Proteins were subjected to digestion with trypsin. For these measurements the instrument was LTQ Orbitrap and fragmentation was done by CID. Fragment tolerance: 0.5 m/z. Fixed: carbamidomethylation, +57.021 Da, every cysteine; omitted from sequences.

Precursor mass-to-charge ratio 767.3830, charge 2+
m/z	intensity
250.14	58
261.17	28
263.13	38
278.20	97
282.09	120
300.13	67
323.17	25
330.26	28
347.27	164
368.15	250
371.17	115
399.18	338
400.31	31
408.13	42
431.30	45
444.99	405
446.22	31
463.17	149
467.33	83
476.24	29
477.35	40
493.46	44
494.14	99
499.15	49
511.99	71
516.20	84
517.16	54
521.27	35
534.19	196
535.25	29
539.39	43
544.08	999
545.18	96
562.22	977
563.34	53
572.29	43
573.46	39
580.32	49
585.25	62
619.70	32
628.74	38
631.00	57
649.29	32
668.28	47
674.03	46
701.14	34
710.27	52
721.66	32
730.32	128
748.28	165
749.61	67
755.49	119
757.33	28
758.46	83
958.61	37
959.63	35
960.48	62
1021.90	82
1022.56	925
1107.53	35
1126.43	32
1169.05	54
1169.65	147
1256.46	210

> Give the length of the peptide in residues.
14 residues.

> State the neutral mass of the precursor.
Result 1532.751 Da; calc: (m/z − 1.00728) × 2.

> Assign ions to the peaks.
408.13 is y4 | 521.27 is y5 | 668.28 is y6 | 755.49 is y7 | 463.17 is y9++ | 1022.56 is y10 | 1169.65 is y11 | 1256.46 is y12 | 278.20 is b2 | 1126.43 is b10 | 261.17 is b2-NH3 | 347.27 is b3-H2O | 494.14 is b4-H2O | 649.29 is b6-NH3 | 250.14 is a2 | 758.46 is precursor-H2O++

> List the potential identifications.
NYSFPGLSFIGM(+15.99)GK [probable, 90%]

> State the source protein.
Flagellin N-terminal domain-containing protein (FXB42_08720, A0A5D0WQ52, Acetobacterium wieringae), residues 200 to 213 (shared; other genes: 1).

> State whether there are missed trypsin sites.
The peptide contains none.